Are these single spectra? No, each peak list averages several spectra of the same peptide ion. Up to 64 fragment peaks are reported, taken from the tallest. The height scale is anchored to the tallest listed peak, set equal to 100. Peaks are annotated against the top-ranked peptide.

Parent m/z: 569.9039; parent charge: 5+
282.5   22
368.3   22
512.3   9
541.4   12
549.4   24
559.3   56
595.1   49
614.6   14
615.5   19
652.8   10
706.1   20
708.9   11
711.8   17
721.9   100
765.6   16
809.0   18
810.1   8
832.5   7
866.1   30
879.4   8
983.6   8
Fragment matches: b4²⁺ = 368.3, b9²⁺ = 615.5, y9²⁺ = 721.9, y10²⁺ = 765.6, y11²⁺ = 809.0, y12²⁺ = 866.1
Suggested sequence: (+304.21)-LTESPGLINSSPYEDGWMIK(+304.21) - good
Modifications: an iTRAQ 8-plex tag on the N-terminus and an iTRAQ 8-plex tag on K20
Formula: C114[13C]14H201N29[15N]2O39S
Calculated mass: 2844.4829 Da

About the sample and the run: The biological material was derived from Arabidopsis thaliana. How were the ions fragmented? By CID. Expect fragment mass errors of up to 0.5 m/z.